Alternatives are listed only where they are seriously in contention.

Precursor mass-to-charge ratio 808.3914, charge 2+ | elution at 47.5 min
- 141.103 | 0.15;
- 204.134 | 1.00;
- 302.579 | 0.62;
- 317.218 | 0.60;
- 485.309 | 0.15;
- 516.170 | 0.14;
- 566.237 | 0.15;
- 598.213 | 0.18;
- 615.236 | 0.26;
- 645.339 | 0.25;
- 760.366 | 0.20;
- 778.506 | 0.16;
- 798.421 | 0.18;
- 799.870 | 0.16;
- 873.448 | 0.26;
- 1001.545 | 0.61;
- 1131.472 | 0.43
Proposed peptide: DDNGNVKLDC[Carbamidomethyl]PAIGK (very strong)
Theoretical neutral mass: 1614.7672 Da
Error: +0.7 ppm
Bonds covered: 8 of 14
Source protein: Stromal 70 kDa heat shock-related protein, chloroplastic (KK1_017786, A0A151T835)
Protein positions: 143-157
Taxon: Cajanus cajan
Measured neutral mass: 1614.768 Da
Order not fixed by the main ion series: D1-N5, P11-A12, G14-K15
Assignments:
204.134: y2
1001.545: y9
317.218: y3
1131.472: b10
615.236: b6
873.448: y8
645.339: y6
760.366: y7
598.213: b6-NH3
799.870: p-NH3 2+
485.309: y5
566.237: b10 2+
516.170: b5

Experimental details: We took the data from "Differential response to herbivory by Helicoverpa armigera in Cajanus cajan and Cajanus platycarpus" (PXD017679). Sampled organism(s): Cajanus cajan. The peptides result from digestion with trypsin. Spectra were acquired on Q Exactive HF.